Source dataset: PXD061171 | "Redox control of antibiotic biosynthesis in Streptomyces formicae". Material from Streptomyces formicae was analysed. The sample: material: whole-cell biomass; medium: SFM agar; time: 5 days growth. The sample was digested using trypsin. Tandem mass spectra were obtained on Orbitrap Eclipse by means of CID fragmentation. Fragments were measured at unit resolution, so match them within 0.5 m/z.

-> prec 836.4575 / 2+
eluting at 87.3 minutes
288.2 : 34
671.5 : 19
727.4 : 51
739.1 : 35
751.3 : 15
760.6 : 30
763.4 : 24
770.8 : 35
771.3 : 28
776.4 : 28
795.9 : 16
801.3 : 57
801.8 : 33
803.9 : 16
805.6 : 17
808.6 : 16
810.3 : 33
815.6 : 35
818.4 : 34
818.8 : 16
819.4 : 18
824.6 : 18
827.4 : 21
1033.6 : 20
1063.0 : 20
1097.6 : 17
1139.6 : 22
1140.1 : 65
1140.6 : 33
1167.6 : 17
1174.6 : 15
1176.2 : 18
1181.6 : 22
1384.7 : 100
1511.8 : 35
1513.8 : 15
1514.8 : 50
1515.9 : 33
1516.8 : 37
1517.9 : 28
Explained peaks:
| m/z | ion |
|---|---|
| 288.2 | y2 +LR |
| 1181.6 | y10 |
| 1097.6 | b7 |
| 1384.7 | b10 +TAD |
| 827.4 | parent-18^2 |
Candidate peptides: {"[+304.2071]-SVSVC[+57.0215]LFTADLR": "fairly confident, 90%"}
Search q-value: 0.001
Source protein: Deoxyribodipyrimidine photolyase (KY5_4394c, A0A291QCQ9)
Protein positions: 2-13
Observed mass: 1670.900 Da